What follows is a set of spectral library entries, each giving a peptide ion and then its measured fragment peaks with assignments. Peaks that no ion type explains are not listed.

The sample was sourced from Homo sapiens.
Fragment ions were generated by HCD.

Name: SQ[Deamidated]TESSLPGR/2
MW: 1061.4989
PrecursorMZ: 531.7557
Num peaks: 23
175.119 31 y1
189.087 387 a2
203.102 105 Q[Deamidated]T-CO internal
213.088 56 Q[Deamidated]T-H2O internal
217.081 700 b2
231.098 291 Q[Deamidated]T internal
232.141 33 y2
300.119 107 b3-H2O
312.161 26 y3-NH3
318.129 249 b3
329.192 765 y3
414.714 288 y8-H2O²⁺
423.718 320 y8²⁺
429.162 193 b4-H2O
442.276 294 y4
447.176 64 b4
516.194 50 b5-H2O
522.750 547 p-H2O²⁺
529.307 374 y5
616.340 999 y6
716.308 49 b7-H2O
745.381 436 y7
846.431 971 y8
Conf.: very high, 99%

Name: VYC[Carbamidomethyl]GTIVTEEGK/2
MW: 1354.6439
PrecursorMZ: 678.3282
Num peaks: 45
129.102 119 y1-H2O
130.086 29 y1-NH3
133.043 269 imm C(cam)
136.076 999 imm Y
147.113 91 y1
186.124 35 y2-H2O
187.144 28 TI-CO internal
201.123 29 VT internal
204.134 198 y2
213.160 35 IV internal
215.139 28 TI internal
218.060 105 C[Carbamidomethyl]G internal
231.098 33 TE internal
235.144 837 a2
254.150 84 GTI-H2O internal
263.139 203 b2
272.160 51 GTI internal
296.106 29 YC[Carbamidomethyl]-CO internal
296.197 27 TIV-H2O internal
301.097 167 C[Carbamidomethyl]GT-H2O internal
314.207 30 TIV internal
315.166 142 y3-H2O
319.107 255 C[Carbamidomethyl]GT internal
324.102 76 YC[Carbamidomethyl] internal
333.177 160 y3
360.141 45 TEE internal
371.228 46 GTIV internal
423.169 54 b3
432.190 80 C[Carbamidomethyl]GTI internal
444.209 84 y4-H2O
459.208 36 VTEE internal
462.219 139 y4
538.258 48 y10-H2O²⁺
545.255 53 y5-H2O
563.229 27 b5-H2O
563.267 484 y5
644.327 34 y6-H2O
662.335 377 y6
775.420 151 y7
876.466 102 y8
915.478 50 y9-H2O
933.490 369 y9
1075.510 68 y10-H2O
1093.520 300 y10
1256.593 38 y11
Conf.: very high, 99%

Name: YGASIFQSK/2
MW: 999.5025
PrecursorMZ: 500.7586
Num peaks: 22
120.081 102 imm F
129.102 112 y1-H2O
130.086 71 y1-NH3
136.075 999 imm Y
147.113 121 y1
193.096 123 a2
221.092 437 b2
234.145 118 y2
276.133 28 FQ internal
292.128 85 b3
344.193 28 y3-H2O
361.151 30 b4-H2O
362.201 80 y3
379.163 19 b4
491.756 77 p-H2O²⁺
492.248 115 b5
509.272 315 y4
622.353 149 y5
692.366 18 y6-NH3
709.388 352 y6
780.420 271 y7
837.443 581 y8
Conf.: very high, 99%